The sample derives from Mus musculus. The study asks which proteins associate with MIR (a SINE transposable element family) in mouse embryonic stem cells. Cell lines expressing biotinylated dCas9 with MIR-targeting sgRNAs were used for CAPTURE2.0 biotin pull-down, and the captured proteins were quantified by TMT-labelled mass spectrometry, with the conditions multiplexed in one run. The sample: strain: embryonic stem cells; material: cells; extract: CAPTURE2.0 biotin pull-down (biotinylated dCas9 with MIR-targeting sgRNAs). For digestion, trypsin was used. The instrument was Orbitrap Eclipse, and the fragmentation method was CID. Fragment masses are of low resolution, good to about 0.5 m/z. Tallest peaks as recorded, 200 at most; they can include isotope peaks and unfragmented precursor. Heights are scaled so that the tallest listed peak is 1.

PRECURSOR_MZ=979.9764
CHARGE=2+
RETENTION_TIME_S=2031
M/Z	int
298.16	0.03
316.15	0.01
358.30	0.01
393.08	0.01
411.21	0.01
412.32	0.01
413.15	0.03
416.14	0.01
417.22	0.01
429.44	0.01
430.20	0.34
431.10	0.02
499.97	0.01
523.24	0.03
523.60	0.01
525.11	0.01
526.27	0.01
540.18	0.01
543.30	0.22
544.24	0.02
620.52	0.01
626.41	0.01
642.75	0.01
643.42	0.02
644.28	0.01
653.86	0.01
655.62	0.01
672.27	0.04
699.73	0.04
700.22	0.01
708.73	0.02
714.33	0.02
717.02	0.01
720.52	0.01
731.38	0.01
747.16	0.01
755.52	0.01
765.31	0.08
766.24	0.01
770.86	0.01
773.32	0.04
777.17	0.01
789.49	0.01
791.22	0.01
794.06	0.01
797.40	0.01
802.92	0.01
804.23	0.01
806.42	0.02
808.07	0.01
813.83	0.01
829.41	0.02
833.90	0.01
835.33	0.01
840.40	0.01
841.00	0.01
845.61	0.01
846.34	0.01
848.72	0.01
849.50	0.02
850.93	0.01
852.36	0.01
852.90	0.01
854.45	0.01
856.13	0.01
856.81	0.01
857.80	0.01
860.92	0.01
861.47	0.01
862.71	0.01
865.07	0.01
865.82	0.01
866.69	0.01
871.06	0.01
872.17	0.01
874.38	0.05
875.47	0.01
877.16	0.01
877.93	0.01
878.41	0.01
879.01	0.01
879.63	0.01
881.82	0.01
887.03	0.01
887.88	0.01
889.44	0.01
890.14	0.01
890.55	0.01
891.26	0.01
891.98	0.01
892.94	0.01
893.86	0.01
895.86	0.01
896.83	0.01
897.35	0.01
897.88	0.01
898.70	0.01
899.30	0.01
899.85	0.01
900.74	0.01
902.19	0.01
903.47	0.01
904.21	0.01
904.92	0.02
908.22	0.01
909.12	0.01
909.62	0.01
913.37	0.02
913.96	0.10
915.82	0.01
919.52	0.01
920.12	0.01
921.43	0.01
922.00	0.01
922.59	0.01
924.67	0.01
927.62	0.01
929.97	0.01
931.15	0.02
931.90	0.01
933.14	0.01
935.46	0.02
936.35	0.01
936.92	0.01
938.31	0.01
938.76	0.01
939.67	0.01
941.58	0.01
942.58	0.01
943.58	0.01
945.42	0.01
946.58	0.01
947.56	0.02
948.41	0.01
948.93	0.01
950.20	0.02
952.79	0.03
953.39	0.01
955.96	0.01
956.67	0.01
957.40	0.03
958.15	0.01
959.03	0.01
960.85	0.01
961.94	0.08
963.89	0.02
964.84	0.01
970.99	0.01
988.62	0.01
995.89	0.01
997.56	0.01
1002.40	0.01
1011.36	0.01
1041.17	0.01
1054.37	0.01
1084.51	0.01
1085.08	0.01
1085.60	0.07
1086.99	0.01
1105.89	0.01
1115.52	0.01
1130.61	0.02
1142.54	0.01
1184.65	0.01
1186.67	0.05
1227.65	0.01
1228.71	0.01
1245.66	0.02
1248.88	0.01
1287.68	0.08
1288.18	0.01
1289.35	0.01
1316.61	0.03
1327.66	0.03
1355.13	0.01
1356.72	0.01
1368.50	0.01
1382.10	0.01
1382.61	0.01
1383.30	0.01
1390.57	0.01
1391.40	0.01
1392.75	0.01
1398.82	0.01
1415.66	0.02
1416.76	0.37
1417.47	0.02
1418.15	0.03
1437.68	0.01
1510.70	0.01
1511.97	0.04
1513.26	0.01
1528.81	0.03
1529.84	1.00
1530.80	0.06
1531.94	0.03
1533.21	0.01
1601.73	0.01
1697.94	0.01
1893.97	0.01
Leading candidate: [+229.1629]-QADVADQQTTELPAEN (98%)
PTMs: a TMT 6/10/11-plex tag on the N-terminus
Chemical formula: C78[13C]4H132N21[15N]O33
Calculated monoisotopic mass: 1957.9432 Da
Error: -2.5 ppm
Matched intensity: 60%
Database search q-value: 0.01
Termini: one end was not made by the enzyme
Fragment annotation: y(4) at 430.20; y(5) at 543.30; y(6) at 672.27; y(7) at 773.32; y(8) at 874.38; y(11) at 1245.66; y(12) at 1316.61; b(4) at 643.42; b(6) at 829.41; b(7) at 957.40; b(8) at 1085.60; b(9) at 1186.67; b(10) at 1287.68; b(11) at 1416.76; b(12) at 1529.84; y(4)-NH3 at 413.15; b(12)-H2O at 1511.97; y(4) iso1 at 431.10; y(5) iso1 at 544.24; b(4) iso1 at 644.28; y(8) iso1 at 875.47